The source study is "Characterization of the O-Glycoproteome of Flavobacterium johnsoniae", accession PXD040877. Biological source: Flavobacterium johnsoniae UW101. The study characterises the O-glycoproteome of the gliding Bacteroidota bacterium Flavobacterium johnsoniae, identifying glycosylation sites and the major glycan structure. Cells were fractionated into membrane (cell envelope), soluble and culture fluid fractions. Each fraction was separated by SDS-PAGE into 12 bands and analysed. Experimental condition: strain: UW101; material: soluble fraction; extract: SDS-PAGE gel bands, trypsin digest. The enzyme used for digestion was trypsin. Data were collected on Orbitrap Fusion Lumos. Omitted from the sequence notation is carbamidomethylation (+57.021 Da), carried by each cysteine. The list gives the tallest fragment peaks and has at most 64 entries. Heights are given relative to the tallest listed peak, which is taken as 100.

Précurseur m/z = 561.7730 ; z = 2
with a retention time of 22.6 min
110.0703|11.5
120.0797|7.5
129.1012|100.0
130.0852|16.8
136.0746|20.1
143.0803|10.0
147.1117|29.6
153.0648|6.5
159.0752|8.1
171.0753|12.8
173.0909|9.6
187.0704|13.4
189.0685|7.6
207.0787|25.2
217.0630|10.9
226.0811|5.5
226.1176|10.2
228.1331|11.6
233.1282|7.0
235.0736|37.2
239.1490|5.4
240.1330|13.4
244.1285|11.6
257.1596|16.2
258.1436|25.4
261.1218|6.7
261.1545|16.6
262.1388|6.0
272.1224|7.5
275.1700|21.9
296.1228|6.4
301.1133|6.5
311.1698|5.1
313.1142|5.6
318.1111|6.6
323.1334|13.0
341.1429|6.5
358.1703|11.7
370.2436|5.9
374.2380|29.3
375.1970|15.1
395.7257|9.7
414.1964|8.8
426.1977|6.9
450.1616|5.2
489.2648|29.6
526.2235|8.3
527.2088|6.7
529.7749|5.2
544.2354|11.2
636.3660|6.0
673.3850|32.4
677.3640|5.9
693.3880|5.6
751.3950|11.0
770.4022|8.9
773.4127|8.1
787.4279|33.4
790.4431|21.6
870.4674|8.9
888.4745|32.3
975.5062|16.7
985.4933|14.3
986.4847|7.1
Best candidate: M(+15.99)STNLADVQK, probability 99%
Elemental formula: C45H79N13O18S
Precursor error: -6.4 ppm
Matched intensity: 61%
Bond coverage: 8 of 9
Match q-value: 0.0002
From protein: Electron transport protein SCO1/SenC (Fjoh_0960, A5FLC9)
Position in protein: 101-110
Protein's organism: Flavobacterium johnsoniae
Measured neutral mass: 1121.531 Da
Residues whose order the peaks leave open: L5-A6
Peak assignments:
mz,ion
129.10,y1-H2O
130.09,y1-NH3
147.11,y1
159.08,AD-CO internal
171.08,b2-CH4SO
187.07,AD internal
207.08,a2
217.06,b2-H2O
228.13,NL internal
235.07,b2
257.16,y2-H2O
258.14,y2-NH3
272.12,b3-CH4SO
275.17,y2
318.11,b3-H2O
374.24,y3
414.20,NLAD internal
450.16,b4
489.26,y4
529.77,parent-CH4SO²⁺
673.39,y6
770.40,y7-NH3
787.43,y7
870.47,y8-H2O
888.47,y8
975.51,y9